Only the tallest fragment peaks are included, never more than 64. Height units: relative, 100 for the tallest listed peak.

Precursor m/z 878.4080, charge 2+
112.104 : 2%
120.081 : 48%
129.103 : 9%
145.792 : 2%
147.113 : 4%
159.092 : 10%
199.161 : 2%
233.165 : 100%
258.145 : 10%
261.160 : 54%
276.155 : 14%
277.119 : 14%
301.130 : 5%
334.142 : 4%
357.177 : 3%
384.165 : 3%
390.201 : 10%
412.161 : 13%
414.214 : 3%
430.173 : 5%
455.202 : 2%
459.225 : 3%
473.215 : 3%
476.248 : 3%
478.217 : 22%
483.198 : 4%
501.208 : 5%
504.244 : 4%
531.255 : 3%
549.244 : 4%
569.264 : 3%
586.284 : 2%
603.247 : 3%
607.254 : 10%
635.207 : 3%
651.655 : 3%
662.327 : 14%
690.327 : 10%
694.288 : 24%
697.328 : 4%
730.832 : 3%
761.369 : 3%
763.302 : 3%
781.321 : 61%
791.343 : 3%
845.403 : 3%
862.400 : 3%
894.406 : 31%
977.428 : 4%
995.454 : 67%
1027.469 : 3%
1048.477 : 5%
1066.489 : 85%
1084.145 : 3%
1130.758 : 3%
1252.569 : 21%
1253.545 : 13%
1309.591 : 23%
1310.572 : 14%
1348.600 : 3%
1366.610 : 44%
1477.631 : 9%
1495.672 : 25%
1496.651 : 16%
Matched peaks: F immonium = 120.081, y1-H2O+ = 129.103, y1+ = 147.113, W immonium = 159.092, a2+ = 233.165, y2-H2O+ = 258.145, b2+ = 261.160, y2+ = 276.155, internal FE = 277.119, internal GGW = 301.130, internal FEG = 334.142, b3+ = 390.201, internal EGGW = 430.173, a5+ = 476.248, y4+ = 478.217, b5+ = 504.244, y5+ = 607.254, a6+ = 662.327, b6+ = 690.327, y6+ = 694.288, b7+ = 761.369, y7+ = 781.321, y8+ = 894.406, y9+ = 995.454, y10-H2O+ = 1048.477, y10+ = 1066.489, y11+ = 1252.569, y12+ = 1309.591, y13-H2O+ = 1348.600, y13+ = 1366.610, y14-H2O+ = 1477.631
Proposed sequence: LFEGGWATLSSESN[Deamidated]EK - confident
Molecular formula: C77H114N18O29
Theoretical neutral mass: 1754.7999 Da
Mass error: +0.9 ppm
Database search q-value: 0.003
Protein's organism: Periplaneta americana
Neutral mass: 1754.801 Da
Order not shown by the fragments: L1-F2, S13-N14

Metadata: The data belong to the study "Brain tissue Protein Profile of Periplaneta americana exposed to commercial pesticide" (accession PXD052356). In terms of species, the sample is from Periplaneta americana. Proteome of brain tissue from American cockroaches killed by exposure to a commercial pesticide (Laxman Rekha) was profiled to identify proteins expressed under pesticide stress. A single pooled brain lysate from treated insects was analysed. Conditions of this sample: material: brain tissue; treatment: commercial pesticide (Laxman Rekha). Digestion: trypsin. Fragmentation was carried out by HCD, with Q Exactive as the instrument.